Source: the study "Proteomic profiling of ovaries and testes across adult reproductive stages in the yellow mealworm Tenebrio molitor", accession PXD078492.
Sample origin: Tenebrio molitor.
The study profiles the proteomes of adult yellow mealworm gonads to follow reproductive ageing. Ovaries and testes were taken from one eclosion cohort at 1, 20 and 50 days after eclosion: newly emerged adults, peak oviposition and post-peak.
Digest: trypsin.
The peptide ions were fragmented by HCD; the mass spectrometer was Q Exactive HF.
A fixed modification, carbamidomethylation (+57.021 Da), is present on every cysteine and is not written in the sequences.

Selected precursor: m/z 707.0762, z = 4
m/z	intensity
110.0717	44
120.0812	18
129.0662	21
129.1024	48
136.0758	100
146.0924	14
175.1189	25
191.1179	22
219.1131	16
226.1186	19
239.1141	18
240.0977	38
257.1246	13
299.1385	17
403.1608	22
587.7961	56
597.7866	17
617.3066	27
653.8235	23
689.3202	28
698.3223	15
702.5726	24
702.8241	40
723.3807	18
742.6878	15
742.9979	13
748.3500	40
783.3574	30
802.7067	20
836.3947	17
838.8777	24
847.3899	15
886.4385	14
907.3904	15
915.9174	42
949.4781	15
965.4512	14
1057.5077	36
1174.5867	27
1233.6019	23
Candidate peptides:
1. QQYYGQQVHQGGQEHGNYNGYTIR (0.99)
Mods: none
Molecular formula: C122H173N39O40
Monoisotopic mass: 2824.2702 Da
Error: +1.9 ppm
Explained intensity: 57%
Backbone bonds with an ion: 12 of 23
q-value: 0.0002
Species: Tenebrio molitor
Neutral mass: 2824.276 Da
Fragment annotation:
110.0717	immonium H
136.0758	immonium Y
175.1189	y1
239.1141	b2-H2O
240.0977	b2-NH3
257.1246	b2
403.1608	b3-NH3
597.7866	y10(2+)
702.5726	prec-H2O(4+)
702.8241	prec-NH3(4+)
723.3807	y6
748.3500	y20(3+)
783.3574	y14(2+)
802.7067	y21(3+)
838.8777	y15-NH3(2+)
847.3899	y15(2+)
886.4385	y7
915.9174	y16(2+)
965.4512	y17(2+)
1057.5077	y9